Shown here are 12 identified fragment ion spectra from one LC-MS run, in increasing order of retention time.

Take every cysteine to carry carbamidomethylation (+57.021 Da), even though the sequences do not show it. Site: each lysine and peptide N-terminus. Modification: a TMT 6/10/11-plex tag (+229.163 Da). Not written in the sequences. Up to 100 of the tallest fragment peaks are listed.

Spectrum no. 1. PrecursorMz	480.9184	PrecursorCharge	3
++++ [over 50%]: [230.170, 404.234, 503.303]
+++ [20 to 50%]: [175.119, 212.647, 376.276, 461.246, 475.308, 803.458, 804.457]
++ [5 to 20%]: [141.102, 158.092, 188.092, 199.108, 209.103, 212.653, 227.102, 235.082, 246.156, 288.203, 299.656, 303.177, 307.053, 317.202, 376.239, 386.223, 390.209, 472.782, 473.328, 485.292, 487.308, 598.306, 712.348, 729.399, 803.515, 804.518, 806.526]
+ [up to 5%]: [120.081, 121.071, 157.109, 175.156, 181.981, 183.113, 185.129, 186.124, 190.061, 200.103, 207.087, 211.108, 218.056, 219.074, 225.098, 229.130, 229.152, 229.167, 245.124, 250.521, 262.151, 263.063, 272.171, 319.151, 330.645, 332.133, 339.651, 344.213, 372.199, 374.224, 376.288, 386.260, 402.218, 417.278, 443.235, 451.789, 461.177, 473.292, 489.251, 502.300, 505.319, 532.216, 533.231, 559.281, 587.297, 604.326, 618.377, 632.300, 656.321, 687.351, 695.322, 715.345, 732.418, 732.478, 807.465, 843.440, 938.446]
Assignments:
ion	m/z
y1-H2O	157.109
y1-NH3	158.092
y1	175.119
int. PE-CO	199.108
int. AQ	200.103
int. HA	209.103
int. PE	227.102
intact tag	230.170
y2-NH3	245.124
y2	262.151
y5²⁺	299.656
b1	317.202
y3-H2O	372.199
a2	376.239
b2-H2O	386.223
y3	390.209
b2	404.234
y4-H2O	443.235
y4	461.246
a3	475.308
b3-H2O	485.292
b3	503.303
y5	598.306
y6-NH3	695.322
y6	712.348
b5	729.399
b6	843.440
y8	938.446
Assignment: SSVPENHAQSR, 0.99
Elemental formula: C56[13C]4H98N19[15N]O21

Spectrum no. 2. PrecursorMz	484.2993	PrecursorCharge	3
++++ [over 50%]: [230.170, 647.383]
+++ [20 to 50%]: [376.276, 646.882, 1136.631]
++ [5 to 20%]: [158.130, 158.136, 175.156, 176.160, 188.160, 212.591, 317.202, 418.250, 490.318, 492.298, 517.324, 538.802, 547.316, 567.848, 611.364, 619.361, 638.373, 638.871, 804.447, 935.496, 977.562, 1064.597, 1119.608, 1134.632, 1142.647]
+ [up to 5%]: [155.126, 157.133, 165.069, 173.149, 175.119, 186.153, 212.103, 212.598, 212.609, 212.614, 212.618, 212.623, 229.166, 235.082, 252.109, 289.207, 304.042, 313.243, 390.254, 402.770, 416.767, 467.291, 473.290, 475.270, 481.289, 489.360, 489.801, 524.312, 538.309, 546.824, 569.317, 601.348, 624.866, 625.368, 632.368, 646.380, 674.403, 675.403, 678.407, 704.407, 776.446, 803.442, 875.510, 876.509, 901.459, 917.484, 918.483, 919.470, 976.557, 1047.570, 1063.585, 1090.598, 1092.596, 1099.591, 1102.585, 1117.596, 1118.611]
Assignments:
ion	m/z
intact tag	230.170
a1	289.207
b1	317.202
y1	376.276
a2	390.254
b4²⁺	416.767
b2	418.250
y2-NH3	473.290
b3	475.270
b5²⁺	481.289
y2	490.318
y5²⁺	517.324
b6²⁺	538.309
y6²⁺	567.848
y3-H2O	601.348
y3	619.361
Assignment: STGKENK, 0.99
Elemental formula: C54[13C]12H114N13[15N]3O19

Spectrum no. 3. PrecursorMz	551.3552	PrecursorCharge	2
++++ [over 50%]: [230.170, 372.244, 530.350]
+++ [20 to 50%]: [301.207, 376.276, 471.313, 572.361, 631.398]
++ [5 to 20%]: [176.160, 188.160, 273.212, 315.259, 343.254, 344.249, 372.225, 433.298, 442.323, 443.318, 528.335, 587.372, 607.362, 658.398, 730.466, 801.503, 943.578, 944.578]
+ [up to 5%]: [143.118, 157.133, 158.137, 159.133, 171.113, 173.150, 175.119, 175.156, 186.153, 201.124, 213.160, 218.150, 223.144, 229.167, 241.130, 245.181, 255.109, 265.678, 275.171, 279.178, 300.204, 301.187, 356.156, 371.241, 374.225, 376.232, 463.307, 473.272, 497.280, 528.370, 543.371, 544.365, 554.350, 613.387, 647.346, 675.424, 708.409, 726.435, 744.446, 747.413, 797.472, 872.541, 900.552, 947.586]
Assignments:
ion	m/z
int. AV-CO	143.118
int. AV	171.113
int. VT	201.124
intact tag	230.170
a1	273.212
b1	301.207
a2	344.249
b2	372.244
y1	376.276
y2	433.298
a3	443.318
b3	471.313
y3	530.350
a4	544.365
b4-H2O	554.350
b4	572.361
y4-H2O	613.387
y4	631.398
b6	726.435
y5	730.466
y6	801.503
Assignment: AAVTPGK, 0.99
Elemental formula: C44[13C]8H90N10[15N]2O13

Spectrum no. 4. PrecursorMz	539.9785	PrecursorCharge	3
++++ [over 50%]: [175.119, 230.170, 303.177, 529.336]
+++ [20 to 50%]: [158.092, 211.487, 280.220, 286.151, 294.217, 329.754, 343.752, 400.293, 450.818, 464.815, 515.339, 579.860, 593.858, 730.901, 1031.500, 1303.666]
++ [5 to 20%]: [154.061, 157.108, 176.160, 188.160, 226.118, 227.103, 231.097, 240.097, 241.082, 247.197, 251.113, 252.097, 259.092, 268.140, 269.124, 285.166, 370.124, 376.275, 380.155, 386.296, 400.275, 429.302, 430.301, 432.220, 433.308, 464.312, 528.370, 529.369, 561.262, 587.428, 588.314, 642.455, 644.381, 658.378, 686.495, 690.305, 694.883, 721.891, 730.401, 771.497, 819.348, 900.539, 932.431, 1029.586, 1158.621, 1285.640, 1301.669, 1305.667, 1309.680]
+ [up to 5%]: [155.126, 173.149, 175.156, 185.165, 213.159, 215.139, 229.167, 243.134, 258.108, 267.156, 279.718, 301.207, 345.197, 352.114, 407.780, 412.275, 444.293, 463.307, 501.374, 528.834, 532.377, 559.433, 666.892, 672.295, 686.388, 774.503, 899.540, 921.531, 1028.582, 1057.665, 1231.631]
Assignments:
ion	m/z
y1-H2O	157.108
y1-NH3	158.092
y1	175.119
int. VL-CO	185.165
int. VL	213.159
int. LE-CO	215.139
intact tag	230.170
int. EE-CO	231.097
int. EQ-H2O	240.097
int. EE-H2O	241.082
int. LE	243.134
int. EQ	258.108
int. EE	259.092
y2-H2O	285.166
y2-NH3	286.151
b1²⁺	294.217
y2	303.177
b2²⁺	343.752
b3²⁺	400.293
y3	432.220
b4²⁺	464.815
b5²⁺	529.336
a1	559.433
y4	561.262
b1	587.428
b6²⁺	593.858
b7²⁺	658.378
y5-H2O	672.295
b2	686.495
y5	690.305
y6	819.348
y7	932.431
y8	1031.500
b5	1057.665
Assignment: KVLEEEEQR, 0.99
Elemental formula: C64[13C]8H122N16[15N]2O23

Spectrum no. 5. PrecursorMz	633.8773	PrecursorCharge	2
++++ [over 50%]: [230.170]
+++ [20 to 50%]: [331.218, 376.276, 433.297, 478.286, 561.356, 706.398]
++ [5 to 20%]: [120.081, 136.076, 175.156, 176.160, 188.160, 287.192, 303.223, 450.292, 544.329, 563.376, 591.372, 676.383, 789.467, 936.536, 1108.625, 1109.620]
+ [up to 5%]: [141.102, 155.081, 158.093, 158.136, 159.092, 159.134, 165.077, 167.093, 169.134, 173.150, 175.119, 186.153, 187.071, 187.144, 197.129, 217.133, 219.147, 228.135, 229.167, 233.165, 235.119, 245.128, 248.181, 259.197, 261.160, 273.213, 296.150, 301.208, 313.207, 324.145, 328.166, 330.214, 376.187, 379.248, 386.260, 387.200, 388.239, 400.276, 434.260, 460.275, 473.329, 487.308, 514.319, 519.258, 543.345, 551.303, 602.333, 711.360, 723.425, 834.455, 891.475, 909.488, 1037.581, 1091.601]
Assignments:
ion	m/z
Imm-F	120.081
intact tag	230.170
int. FI-CO	233.165
int. FI	261.160
a1	303.223
b1	331.218
int. FID	376.187
y1	376.276
y2	433.297
a2	450.292
b2-H2O	460.275
b2	478.286
y3-H2O	543.345
y3-NH3	544.329
y3	561.356
a3	563.376
b3	591.372
y4	676.383
b4	706.398
y5	789.467
b5	834.455
b6	891.475
y6	936.536
Assignment: TFIDQGK, 0.99
Elemental formula: C52[13C]8H97N11[15N]2O16

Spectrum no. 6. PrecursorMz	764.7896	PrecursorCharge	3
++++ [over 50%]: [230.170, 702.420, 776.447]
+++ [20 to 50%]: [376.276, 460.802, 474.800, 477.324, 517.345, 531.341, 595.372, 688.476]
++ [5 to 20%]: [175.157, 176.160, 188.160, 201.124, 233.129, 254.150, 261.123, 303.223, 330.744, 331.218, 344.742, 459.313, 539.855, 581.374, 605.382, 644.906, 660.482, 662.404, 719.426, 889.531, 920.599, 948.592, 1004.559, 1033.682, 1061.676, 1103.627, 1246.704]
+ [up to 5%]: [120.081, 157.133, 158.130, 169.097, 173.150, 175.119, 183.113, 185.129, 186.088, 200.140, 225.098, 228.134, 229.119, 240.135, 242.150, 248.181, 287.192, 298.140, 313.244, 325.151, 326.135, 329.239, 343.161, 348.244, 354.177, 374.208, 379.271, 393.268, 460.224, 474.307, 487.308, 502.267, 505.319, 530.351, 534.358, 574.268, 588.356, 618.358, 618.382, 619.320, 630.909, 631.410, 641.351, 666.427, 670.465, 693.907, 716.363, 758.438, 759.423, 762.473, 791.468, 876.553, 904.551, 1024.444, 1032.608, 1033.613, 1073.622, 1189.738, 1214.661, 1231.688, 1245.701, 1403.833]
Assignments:
ion	m/z
int. GQ	186.088
int. QV-CO	200.140
int. DI-CO	201.124
int. QV	228.134
int. DI	229.119
intact tag	230.170
int. PY-CO	233.129
int. IQ	242.150
int. PY	261.123
a1	303.223
b1	331.218
int. QVD	343.161
b2²⁺	344.742
int. PYI	374.208
y1	376.276
b3²⁺	393.268
y2-H2O	459.313
b4²⁺	474.800
y2	477.324
int. PYIQ	502.267
b5²⁺	531.341
y3-NH3	588.356
b6²⁺	595.372
y3	605.382
int. KPY	618.382
b7²⁺	644.906
a2	660.482
y4	662.404
b2-H2O	670.465
b2	688.476
b8-NH3²⁺	693.907
b8²⁺	702.420
int. PYIQVD	716.363
y5	719.426
y6-H2O	758.438
y6-NH3	759.423
y6	776.447
y7	889.531
a4	920.599
b4	948.592
y8	1004.559
a5	1033.682
b5	1061.676
y9	1103.627
b6	1189.738
y10-NH3	1214.661
y10	1231.688
b8	1403.833
Assignment: TKPYIQVDIGGGQTK, 0.99
Elemental formula: C95[13C]12H177N22[15N]3O29

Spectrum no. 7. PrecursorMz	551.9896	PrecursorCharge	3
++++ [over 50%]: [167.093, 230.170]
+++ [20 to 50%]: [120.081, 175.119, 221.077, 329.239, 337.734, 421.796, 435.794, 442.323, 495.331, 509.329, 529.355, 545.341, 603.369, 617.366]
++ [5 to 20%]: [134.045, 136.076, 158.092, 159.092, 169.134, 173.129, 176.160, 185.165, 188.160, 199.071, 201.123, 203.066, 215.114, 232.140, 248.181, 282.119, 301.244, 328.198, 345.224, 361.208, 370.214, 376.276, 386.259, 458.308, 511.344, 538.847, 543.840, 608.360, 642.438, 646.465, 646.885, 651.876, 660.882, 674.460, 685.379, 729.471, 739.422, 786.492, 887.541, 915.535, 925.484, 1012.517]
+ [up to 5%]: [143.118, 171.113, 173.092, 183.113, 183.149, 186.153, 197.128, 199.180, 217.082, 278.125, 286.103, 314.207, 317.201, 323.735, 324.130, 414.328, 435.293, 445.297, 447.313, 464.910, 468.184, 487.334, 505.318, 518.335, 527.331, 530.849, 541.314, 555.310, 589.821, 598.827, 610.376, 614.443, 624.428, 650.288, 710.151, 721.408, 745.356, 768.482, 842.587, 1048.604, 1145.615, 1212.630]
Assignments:
ion	m/z
Imm-Y	136.076
intact tag	230.170
y4-H2O²⁺	361.208
y4²⁺	370.214
y1	376.276
y2	447.313
y7²⁺	555.310
y3	610.376
y4-H2O	721.408
y4	739.422
b5-H2O	768.482
b5	786.492
a6	887.541
b6	915.535
Assignment: TTLLQEEYAK, 0.90
Elemental formula: C69[13C]8H126N14[15N]2O23

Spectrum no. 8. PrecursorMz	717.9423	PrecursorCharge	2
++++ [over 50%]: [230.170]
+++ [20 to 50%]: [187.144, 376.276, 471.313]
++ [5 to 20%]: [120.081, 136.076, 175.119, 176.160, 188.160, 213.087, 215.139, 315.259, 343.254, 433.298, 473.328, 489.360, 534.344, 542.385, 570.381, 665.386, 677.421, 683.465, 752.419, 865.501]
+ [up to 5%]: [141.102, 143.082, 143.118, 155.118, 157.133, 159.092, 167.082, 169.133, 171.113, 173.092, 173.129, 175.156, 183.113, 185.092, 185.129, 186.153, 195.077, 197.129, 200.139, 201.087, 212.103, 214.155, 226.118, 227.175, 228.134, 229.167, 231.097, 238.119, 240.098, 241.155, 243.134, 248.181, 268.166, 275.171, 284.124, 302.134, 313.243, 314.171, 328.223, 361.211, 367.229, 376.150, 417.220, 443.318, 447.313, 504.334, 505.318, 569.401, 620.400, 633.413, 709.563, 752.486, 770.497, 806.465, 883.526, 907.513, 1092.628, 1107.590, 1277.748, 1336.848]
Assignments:
ion	m/z
intact tag	230.170
a1	315.259
b1	343.254
y1	376.276
y2	433.298
a2	443.318
b2	471.313
y3	534.344
a3	542.385
b3	570.381
y4	665.386
b4	683.465
y5	752.419
b5-H2O	752.486
b5	770.497
y6	865.501
b6-H2O	883.526
y8	1092.628
Assignment: IQVLSMTGK, 0.99
Elemental formula: C58[13C]8H117N13[15N]2O17S

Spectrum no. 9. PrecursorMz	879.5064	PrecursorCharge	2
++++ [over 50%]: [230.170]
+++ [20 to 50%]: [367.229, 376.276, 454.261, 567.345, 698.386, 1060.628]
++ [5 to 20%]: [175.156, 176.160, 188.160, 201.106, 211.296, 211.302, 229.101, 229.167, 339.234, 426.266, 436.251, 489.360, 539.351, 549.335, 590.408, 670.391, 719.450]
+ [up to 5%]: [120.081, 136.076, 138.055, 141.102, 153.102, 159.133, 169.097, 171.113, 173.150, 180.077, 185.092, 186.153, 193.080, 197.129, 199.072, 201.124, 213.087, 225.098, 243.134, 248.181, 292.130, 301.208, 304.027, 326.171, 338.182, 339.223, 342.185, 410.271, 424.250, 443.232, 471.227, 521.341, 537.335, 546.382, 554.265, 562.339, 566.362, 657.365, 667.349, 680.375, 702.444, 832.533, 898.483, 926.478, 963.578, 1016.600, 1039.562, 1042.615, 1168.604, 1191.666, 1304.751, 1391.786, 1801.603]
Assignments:
ion	m/z
int. MP-CO	201.106
int. SL	201.124
int. MP	229.101
intact tag	230.170
int. LE	243.134
a1	339.234
int. LMP	342.185
b1	367.229
y1	376.276
a2	426.266
b2-H2O	436.251
b2	454.261
int. PMLE	471.227
y2	489.360
a3	539.351
b3-H2O	549.335
b3	567.345
y3	590.408
a4	670.391
b4-H2O	680.375
b4	698.386
y4	719.450
y5	832.533
a6	898.483
b6	926.478
y6	963.578
b7	1039.562
y7-H2O	1042.615
y7	1060.628
b8	1168.604
y8	1191.666
y9	1304.751
y10	1391.786
Assignment: HSLMPMLETLK, 0.99
Elemental formula: C73[13C]8H138N16[15N]2O20S2

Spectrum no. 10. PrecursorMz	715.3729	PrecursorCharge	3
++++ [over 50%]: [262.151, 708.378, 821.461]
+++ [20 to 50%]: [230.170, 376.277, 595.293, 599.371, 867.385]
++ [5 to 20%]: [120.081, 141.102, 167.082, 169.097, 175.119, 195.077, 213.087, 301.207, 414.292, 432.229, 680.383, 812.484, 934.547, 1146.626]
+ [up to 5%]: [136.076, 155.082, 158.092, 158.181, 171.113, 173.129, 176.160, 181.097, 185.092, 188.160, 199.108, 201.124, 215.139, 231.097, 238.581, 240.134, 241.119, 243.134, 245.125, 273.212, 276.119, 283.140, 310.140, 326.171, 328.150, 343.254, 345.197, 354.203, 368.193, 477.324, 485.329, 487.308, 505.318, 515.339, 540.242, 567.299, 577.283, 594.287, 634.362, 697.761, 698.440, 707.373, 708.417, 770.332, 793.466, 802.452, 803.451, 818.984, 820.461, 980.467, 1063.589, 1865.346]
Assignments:
ion	m/z
Imm-Y	136.076
y1-NH3	158.092
int. PT-CO	171.113
y1	175.119
int. PT-H2O	181.097
int. PT	199.108
int. ET-H2O	213.087
int. TL	215.139
intact tag	230.170
int. ET	231.097
int. LE	243.134
y2-NH3	245.125
y2	262.151
int. PTE-H2O	310.140
int. PTE	328.150
b1	345.197
b2	432.229
y4	540.242
a3	567.299
b3-H2O	577.283
b3	595.293
a4	680.383
b4	708.378
y6	770.332
a5	793.466
b5-H2O	803.451
b5	821.461
y7	867.385
b6	934.547
y8	980.467
b7	1063.589
b8-H2O	1146.626
Assignment: DSYLILETLPTEYDSR, 0.99
Elemental formula: C93[13C]4H151N20[15N]O33

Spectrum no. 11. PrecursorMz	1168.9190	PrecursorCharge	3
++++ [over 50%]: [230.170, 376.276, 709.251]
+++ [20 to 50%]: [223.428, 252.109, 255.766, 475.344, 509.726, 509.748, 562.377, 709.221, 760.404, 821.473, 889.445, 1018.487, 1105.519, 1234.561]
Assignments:
ion	m/z
intact tag	230.170
int. HN	252.109
y1	376.276
y2	475.344
y3	562.377
b5	760.404
y5	821.473
b6	889.445
b7	1018.487
b8	1105.519
b9	1234.561
Assignment: TNISDEESEQATEMLVHNAQNLMQSVK, 0.90
Elemental formula: C140[13C]8H244N38[15N]2O53S2

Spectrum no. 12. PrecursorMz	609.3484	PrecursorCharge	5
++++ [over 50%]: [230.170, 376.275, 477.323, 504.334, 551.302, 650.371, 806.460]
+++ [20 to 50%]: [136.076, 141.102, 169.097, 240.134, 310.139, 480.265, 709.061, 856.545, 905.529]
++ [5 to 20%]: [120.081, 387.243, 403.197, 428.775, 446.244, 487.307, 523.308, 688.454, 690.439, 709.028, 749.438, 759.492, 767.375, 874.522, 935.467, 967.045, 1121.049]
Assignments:
ion	m/z
Imm-Y	136.076
int. PA-CO	141.102
int. PA	169.097
intact tag	230.170
int. PAA	240.134
int. PPD	310.139
y1	376.275
int. PAYA	403.197
y6²⁺	428.775
b2	480.265
y2-NH3	487.307
y2	504.334
a3	523.308
b3	551.302
b4	650.371
y4	688.454
b5	749.438
y5	759.492
b6	806.460
y6	856.545
b7	905.529
Assignment: SYAVVGVPPDVMGIGPAYAIPAALQK, 0.90
Elemental formula: C136[13C]8H230N30[15N]2O37S

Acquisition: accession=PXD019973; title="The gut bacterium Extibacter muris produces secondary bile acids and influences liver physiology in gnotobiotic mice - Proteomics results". Biological source: Mus musculus. Sample conditions: material: liver. Proteins were proteolysed with trypsin. Spectra were acquired on Q Exactive HF.